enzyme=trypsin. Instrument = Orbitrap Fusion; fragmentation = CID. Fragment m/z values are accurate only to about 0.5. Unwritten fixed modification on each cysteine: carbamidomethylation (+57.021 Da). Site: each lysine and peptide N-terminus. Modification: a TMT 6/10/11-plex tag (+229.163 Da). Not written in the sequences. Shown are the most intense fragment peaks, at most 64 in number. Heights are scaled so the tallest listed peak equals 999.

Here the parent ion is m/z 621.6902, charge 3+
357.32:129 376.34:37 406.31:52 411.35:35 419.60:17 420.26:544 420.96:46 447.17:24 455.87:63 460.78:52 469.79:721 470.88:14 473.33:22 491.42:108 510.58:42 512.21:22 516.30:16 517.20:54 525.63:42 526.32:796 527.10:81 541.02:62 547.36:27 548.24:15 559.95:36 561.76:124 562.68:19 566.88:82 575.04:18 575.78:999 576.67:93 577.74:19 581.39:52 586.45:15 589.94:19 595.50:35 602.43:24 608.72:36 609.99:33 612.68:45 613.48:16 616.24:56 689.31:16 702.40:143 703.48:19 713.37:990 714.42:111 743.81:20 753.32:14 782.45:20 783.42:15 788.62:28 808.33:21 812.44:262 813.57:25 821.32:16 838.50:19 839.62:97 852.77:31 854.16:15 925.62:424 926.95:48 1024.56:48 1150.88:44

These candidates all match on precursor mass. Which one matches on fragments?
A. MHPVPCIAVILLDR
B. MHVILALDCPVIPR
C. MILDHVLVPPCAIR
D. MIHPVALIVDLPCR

The answer is C, MILDHVLVPPCAIR. The matched b and y ions number 2 for A, 3 for B, 17 for C and 1 for D.

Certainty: 99%
Peak assignments: y5+ = 616.24 | y6+ = 713.37 | y6++ = 357.32 | y7+ = 812.44 | y8+ = 925.62 | y9+ = 1024.56 | y10++ = 581.39 | b4+ = 702.40 | b5+ = 839.62 | b5++ = 420.26 | b6++ = 469.79 | b7++ = 526.32 | b8++ = 575.78 | b12++ = 788.62 | b8-H2O++ = 566.88 | b4+ iso1 = 703.48 | y6+ iso1 = 714.42 | y7+ iso1 = 813.57